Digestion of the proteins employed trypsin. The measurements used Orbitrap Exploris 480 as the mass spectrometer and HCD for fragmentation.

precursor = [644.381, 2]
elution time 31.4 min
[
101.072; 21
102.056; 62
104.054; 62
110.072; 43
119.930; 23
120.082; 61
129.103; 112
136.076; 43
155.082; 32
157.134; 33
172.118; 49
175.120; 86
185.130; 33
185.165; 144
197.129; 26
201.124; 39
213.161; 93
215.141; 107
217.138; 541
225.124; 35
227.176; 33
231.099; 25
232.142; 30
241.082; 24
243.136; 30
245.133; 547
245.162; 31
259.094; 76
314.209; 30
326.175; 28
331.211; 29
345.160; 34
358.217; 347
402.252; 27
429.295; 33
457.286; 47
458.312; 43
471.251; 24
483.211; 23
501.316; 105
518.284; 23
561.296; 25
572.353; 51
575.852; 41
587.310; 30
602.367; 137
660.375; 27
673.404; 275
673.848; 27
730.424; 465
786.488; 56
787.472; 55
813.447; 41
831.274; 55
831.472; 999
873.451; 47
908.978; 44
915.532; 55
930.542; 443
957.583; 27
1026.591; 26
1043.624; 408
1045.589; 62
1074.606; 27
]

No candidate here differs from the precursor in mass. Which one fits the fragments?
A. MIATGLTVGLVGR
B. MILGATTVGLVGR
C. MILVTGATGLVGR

Choose C, MILVTGATGLVGR. The b and y ion matches total 6 for A, 8 for B and 13 for C.

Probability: 99%
Ion assignments: 104.054: imm. M; 175.120: y1; 185.165: LV-CO internal; 201.124: VT internal; 213.161: LV internal; 217.138: a2; 227.176: IL internal; 232.142: y2; 245.133: b2; 314.209: LVT internal; 331.211: y3; 358.217: b3; 429.295: a4; 457.286: b4; 501.316: y5; 602.367: y6; 673.404: y7; 730.424: y8; 831.472: y9; 930.542: y10; 1026.591: y11-NH3; 1043.624: y11